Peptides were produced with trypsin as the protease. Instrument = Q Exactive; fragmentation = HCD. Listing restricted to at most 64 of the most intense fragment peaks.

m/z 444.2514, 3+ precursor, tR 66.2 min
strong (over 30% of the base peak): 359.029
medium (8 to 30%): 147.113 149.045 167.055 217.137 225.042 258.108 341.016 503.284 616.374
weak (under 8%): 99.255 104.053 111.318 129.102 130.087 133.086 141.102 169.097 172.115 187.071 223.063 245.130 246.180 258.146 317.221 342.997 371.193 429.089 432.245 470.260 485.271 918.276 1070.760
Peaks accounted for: y1 +K at 147.113 | y2 +V at 246.180 | y3 +A at 317.221 | y4 +D at 432.245 | y5 +A at 503.284 | y6 +L at 616.374 | b2 +ML at 245.130 | y1-H2O at 129.102 | y1-NH3 at 130.087 | y5-H2O at 485.271 | a2 at 217.137 | internal-ADA at 258.108 | internal-TGV at 258.146 | internal-LADA at 371.193 | imm M at 104.053
Proposed peptide: MLTGVNVLADAVK
Confidence: firm, 99%
Modifications: none
Precursor error: -0.2 ppm
Share of listed intensity explained: 34%
Bond coverage: 7 of 12
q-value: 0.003
Measured neutral mass: 1329.732 Da
Order not fixed by the main ion series: M1-L2, T3-V7